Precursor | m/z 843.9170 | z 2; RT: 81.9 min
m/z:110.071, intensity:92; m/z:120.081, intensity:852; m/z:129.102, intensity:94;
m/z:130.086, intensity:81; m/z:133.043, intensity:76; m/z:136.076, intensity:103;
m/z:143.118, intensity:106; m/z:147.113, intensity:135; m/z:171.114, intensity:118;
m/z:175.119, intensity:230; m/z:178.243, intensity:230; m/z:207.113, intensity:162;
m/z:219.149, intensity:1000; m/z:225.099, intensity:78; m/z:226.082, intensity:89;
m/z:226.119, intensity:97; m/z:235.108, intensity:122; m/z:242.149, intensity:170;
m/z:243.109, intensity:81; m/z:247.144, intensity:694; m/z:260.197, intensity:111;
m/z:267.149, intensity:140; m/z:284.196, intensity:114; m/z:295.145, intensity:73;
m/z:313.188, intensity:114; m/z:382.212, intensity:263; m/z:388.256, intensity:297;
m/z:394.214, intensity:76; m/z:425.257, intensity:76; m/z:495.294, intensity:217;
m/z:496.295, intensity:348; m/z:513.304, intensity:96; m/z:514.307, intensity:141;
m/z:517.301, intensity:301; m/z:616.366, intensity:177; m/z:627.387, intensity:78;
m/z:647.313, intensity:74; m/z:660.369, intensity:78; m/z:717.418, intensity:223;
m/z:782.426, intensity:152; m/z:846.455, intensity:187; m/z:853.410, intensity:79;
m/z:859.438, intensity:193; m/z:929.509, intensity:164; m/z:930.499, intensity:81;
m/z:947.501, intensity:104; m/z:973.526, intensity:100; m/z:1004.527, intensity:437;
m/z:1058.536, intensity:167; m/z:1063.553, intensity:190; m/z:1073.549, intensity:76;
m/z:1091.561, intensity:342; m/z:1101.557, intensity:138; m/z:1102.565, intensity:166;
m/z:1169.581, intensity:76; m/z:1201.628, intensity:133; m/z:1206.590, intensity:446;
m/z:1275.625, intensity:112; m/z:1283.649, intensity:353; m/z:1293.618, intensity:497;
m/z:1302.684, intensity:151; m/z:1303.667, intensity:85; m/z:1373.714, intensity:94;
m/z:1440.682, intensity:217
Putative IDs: {"VFFSN(deam)SGTETVEGALK": "99%"}
Molecular formula: C75H115N17O27
Explained intensity: 57%
Bond coverage: 13 of 15
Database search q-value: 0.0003
Precursor neutral mass: 1685.819 Da
Stretches of unproven order: V1-F2, G13-A14
Peak annotations: 219.149 = a2, 120.081 = immonium F, 247.144 = b2, 1293.618 = y13, 1206.590 = y12, 1004.527 = y10, 1091.561 = y11, 517.301 = y5, 388.256 = y4, 717.418 = y7, 1440.682 = y14, 846.455 = y8, 616.366 = y6, 242.149 = GAL internal, 207.113 = FS-CO internal, 267.149 = FF-CO internal, 147.113 = y1, 235.108 = FS internal, 260.197 = y2, 947.501 = y9, 129.102 = y1-H2O, 130.086 = y1-NH3, 394.214 = b3, 1073.549 = y11-H2O, 647.313 = y13(2+), 295.145 = FF internal

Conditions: The material is from Moorella thermoacetica ATCC 39073. Sample details: strain: ATCC 39073. enzyme=trypsin. Recorded with HCD fragmentation (instrument: Orbitrap Fusion Lumos).